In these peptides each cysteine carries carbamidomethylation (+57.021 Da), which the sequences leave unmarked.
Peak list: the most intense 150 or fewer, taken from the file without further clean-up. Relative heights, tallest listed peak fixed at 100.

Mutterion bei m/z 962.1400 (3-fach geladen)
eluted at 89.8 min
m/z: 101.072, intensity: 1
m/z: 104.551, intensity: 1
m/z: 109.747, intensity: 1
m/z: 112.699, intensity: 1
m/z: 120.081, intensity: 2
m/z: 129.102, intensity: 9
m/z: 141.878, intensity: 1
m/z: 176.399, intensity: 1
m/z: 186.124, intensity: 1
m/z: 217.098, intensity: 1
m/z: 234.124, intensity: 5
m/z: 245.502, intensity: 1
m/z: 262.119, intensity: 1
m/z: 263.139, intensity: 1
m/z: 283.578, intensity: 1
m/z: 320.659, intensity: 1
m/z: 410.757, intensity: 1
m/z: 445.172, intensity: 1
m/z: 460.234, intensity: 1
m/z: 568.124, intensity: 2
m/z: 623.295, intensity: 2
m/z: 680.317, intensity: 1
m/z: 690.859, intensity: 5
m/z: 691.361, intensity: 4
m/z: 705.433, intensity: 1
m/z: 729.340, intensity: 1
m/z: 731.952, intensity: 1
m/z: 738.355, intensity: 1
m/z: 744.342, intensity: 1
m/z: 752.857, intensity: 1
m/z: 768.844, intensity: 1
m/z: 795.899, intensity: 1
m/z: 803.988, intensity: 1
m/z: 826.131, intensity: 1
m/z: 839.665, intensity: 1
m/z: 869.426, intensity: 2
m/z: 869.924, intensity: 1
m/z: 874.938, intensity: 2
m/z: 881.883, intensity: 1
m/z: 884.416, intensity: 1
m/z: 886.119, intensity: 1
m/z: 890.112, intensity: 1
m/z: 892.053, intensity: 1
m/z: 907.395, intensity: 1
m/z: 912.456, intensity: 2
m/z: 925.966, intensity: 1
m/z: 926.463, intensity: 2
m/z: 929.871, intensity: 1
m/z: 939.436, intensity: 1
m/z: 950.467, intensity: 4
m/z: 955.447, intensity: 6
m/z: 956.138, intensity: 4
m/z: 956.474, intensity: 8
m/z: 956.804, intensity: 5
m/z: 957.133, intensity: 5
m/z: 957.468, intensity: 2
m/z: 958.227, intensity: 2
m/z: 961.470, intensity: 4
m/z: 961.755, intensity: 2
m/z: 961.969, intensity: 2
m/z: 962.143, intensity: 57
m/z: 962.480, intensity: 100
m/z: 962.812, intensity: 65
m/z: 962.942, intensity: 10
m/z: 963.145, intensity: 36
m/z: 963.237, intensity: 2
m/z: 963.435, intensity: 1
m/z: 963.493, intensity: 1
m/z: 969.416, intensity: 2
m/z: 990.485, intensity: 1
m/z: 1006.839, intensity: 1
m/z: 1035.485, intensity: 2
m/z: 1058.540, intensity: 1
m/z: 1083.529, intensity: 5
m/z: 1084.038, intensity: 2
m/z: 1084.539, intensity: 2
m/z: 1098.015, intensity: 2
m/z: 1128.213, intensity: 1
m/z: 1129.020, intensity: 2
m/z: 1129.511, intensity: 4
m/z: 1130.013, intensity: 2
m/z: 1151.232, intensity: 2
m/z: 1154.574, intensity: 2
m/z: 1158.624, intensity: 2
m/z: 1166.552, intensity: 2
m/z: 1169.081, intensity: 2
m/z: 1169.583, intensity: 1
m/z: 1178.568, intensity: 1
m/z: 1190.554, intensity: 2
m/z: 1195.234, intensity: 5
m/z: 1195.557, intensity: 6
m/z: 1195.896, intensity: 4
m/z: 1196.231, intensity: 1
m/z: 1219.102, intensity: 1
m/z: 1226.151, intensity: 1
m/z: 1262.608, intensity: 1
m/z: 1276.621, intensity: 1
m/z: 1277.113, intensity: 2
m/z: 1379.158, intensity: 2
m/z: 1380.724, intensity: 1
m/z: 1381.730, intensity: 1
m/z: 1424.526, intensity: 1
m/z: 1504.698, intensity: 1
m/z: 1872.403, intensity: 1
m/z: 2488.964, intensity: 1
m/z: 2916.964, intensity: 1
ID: KGFSEGLWEIENNPTVKASGYQSSQK, 0.90
Elemental formula: C127H194N34O43 | Monoisotopic mass: 2883.4039 Da | Error: -2.0 ppm | Explained intensity: 70% | Protein's organism: Homo sapiens
Peak assignments: imm Q = 101.07, imm F = 120.08, y1-H2O+ = 129.10, b2+ = 186.12, y13++ = 690.86, y13++ 13C = 691.36, b13-NH3++ = 744.34, b13++ = 752.86, y15-H2O++ = 795.90, y16++ = 869.43, y16++ 13C = 869.92, y8+ = 884.42, y17++ = 925.97, y17++ 13C = 926.46, y9+ = 955.45, parent-H2O+++ = 956.14, parent-NH3+++ = 956.47, parent-NH3+++ 13C = 956.80, parent-NH3+++ 13C2 = 957.13, parent-NH3+++ 13C3 = 957.47, parent+++ = 962.14, parent+++ 13C = 962.48, parent+++ 13C2 = 962.81, parent+++ 13C3 = 963.15, y18++ = 990.49, b21++ = 1154.57, b11+ = 1276.62, y13+ = 1380.72, y13+ 13C = 1381.73, b13+ = 1504.70

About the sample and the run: Species: Homo sapiens. Recorded for this sample: strain: K562; material: cytoplasmic fraction; extract: total protein; method: nanoLC-MS/MS Q Exactive Plus, data-dependent; fraction: unfractionated. enzyme=trypsin. Fragmentation | HCD.